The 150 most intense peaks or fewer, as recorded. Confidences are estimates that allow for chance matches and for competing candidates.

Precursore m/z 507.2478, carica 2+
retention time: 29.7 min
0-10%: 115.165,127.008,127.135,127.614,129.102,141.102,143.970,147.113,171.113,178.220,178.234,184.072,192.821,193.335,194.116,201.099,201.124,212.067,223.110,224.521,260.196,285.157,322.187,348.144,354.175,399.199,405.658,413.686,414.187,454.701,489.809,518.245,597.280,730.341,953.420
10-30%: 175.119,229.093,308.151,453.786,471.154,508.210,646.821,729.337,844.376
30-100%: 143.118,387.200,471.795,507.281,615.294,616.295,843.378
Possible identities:
1. AVNNPMPDR, 0.99
Chemical formula: C41H68N14O14S | Theoretical neutral mass: 1012.4760 Da | Error: +5.0 ppm | Share of listed intensity explained: 54% | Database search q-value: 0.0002 | Neutral mass: 1012.481 Da
Annotation: 143.118 a2 | 171.113 b2 | 175.119 y1 | 201.099 internal-NN-CO | 229.093 internal-NN | 285.157 b3 | 308.151 y5^2 | 387.200 y3 | 399.199 b4 | 518.245 y4 | 597.280 y5-H2O | 615.294 y5 | 616.295 y5+i | 729.337 y6 | 730.341 y6+i | 843.378 y7 | 844.376 y7+i

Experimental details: The protease used was trypsin. Fragmentation by HCD; spectra measured on Orbitrap Fusion Lumos.